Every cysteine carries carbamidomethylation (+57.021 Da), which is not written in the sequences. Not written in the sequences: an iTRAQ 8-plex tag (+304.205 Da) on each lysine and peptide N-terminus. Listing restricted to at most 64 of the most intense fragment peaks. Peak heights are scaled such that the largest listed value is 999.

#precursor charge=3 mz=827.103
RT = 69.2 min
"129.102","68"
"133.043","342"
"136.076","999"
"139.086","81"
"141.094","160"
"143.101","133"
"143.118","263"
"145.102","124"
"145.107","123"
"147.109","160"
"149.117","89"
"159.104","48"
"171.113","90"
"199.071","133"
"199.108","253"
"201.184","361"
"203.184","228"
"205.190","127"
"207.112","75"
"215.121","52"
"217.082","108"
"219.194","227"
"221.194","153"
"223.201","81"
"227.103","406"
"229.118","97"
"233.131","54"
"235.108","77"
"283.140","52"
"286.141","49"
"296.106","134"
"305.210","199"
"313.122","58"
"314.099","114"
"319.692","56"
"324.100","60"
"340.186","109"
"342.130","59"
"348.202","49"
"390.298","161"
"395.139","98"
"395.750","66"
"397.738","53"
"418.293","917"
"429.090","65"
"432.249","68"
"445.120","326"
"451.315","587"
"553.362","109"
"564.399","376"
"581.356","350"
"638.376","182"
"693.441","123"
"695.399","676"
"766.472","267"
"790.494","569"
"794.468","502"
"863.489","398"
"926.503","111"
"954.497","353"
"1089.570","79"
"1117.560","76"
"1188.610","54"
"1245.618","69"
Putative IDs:
- LYGGVCYAGIDTDPELK [0.99]
Mods: only the fixed ones
Calculated mass: 2478.2926 Da
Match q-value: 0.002
Order not fixed by the main ion series: A8-G9, I10-D13
Peak annotations:
"129.102","68" ?
"133.043","342" Imm-C(cam)
"136.076","999" Imm-Y
"139.086","81" ?
"141.094","160" ?
"143.101","133" ?
"143.118","263" int GI-CO
"145.102","124" ?
"145.107","123" ?
"147.109","160" ?
"149.117","89" ?
"159.104","48" ?
"171.113","90" int GI
"199.071","133" int DT-H2O
"199.108","253" int PE-CO
"201.184","361" ?
"203.184","228" ?
"205.190","127" ?
"207.112","75" int YA-CO
"215.121","52" ?
"217.082","108" int DT
"219.194","227" ?
"221.194","153" ?
"223.201","81" ?
"227.103","406" int PE
"229.118","97" int ID
"233.131","54" ?
"235.108","77" int YA
"283.140","52" ?
"286.141","49" int GID
"296.106","134" int CY-CO
"305.210","199" intact tag
"313.122","58" ?
"314.099","114" ?
"319.692","56" ?
"324.100","60" int CY
"340.186","109" int PEL
"342.130","59" int DPE
"348.202","49" ?
"390.298","161" a1
"395.139","98" int CYA
"395.750","66" y4^2
"397.738","53" ?
"418.293","917" b1
"429.090","65" ?
"432.249","68" ?
"445.120","326" ?
"451.315","587" y1
"553.362","109" a2
"564.399","376" y2
"581.356","350" b2
"638.376","182" b3
"693.441","123" y3
"695.399","676" b4
"766.472","267" a5
"790.494","569" y4
"794.468","502" b5
"863.489","398" ?
"926.503","111" a6
"954.497","353" b6
"1089.570","79" a7
"1117.560","76" b7
"1188.610","54" ?
"1245.618","69" b9

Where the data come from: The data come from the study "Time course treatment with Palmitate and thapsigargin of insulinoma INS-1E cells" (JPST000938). The sample was taken from Rattus rattus. Recorded for this sample: material: INS-1E insulinoma cells; strain: INS-1E. Digest: trypsin. Fragmentation: HCD; instrument: LTQ Orbitrap Velos.